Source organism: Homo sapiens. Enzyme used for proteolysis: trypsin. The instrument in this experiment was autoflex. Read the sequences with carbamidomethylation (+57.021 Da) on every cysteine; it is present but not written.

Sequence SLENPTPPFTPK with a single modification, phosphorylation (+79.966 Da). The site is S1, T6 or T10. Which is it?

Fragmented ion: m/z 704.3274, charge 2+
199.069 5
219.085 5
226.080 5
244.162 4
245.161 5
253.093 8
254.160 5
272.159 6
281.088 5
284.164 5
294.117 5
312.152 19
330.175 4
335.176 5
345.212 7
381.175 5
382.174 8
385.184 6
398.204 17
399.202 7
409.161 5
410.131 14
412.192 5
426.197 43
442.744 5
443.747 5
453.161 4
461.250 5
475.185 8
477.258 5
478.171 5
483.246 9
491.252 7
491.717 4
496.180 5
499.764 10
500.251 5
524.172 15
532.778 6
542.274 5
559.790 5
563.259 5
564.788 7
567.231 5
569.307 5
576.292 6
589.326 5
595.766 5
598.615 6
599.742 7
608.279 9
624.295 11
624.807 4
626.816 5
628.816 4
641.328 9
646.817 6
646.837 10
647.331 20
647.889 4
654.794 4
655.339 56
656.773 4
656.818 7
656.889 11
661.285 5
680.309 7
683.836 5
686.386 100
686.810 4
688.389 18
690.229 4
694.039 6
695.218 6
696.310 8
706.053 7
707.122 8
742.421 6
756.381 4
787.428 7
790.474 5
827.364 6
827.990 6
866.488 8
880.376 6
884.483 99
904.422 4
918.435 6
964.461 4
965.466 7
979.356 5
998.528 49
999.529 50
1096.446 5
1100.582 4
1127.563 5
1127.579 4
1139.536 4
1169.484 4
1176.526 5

Position of the modification: S1. Written out: S[Phospho]LENPTPPFTPK. What is seen for b4 at 524.172, y8 at 884.483 and y9 at 998.528 fits S1 and does not fit T6. S1 accounts for y6 at 686.386, y8 at 884.483 and y9 at 998.528, which T10 cannot do.

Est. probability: 99%
Assignments:
y2	244.16
y3	345.21
y5	589.33
y6	686.39
y7	787.43
y8	884.48
y8²⁺	442.74
y9	998.53
y9²⁺	499.76
y10	1127.58
b2	281.09
b3	410.13
b4	524.17
y6-NH3²⁺	335.18
y8-H2O	866.49
y9-NH3²⁺	491.25
b3-H3PO4	312.15
b4-H3PO4	426.20
b6-H3PO4	624.30
b9-H3PO4	965.47
a2	253.09
a4	496.18
parent-H3PO4²⁺	655.34
internal PTPPFT	641.33
y9 iso1	999.53